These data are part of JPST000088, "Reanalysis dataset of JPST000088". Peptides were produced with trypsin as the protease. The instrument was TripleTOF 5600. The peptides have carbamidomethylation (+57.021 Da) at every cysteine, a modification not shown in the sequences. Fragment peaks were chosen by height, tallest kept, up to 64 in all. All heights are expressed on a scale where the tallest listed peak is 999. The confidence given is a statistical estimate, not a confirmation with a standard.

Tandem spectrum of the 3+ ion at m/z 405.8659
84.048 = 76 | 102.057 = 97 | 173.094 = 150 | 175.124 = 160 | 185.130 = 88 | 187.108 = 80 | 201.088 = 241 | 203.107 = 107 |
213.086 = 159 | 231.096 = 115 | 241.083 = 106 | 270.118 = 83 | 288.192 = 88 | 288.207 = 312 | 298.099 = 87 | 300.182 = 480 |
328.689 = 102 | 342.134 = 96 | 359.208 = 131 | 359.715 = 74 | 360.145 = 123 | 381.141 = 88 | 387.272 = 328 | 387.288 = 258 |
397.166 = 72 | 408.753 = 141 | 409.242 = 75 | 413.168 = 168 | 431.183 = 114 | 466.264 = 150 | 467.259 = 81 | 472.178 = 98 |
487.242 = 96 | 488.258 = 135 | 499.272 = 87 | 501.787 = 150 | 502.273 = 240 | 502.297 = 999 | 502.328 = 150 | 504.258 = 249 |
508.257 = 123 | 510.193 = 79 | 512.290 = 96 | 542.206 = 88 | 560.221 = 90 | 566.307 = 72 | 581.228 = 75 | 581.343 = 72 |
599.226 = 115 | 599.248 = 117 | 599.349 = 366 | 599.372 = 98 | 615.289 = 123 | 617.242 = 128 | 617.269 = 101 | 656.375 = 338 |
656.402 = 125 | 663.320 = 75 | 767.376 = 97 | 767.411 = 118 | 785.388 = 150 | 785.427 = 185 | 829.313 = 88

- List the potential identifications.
  AETEEGPDVLR
Probability correct: 0.99

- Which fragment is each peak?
  502.297: y4
300.182: y5++
599.349: y5
656.375: y6
387.272: y3
288.207: y2
201.088: b2
785.427: y7
413.168: b4-H2O
213.086: int. PD
173.094: a2
617.242: b6
508.257: y9++
767.411: y7-H2O
231.096: int. ET
599.226: b6-H2O
431.183: b4
328.689: y6++
560.221: b5
542.206: b5-H2O
829.313: b8
581.343: y5-H2O

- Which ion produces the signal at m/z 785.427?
  The peak at m/z 785.427 belongs to y7, i.e. the last 7 residues (EGPDVLR), charge 1+.

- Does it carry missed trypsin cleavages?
  No missed sites.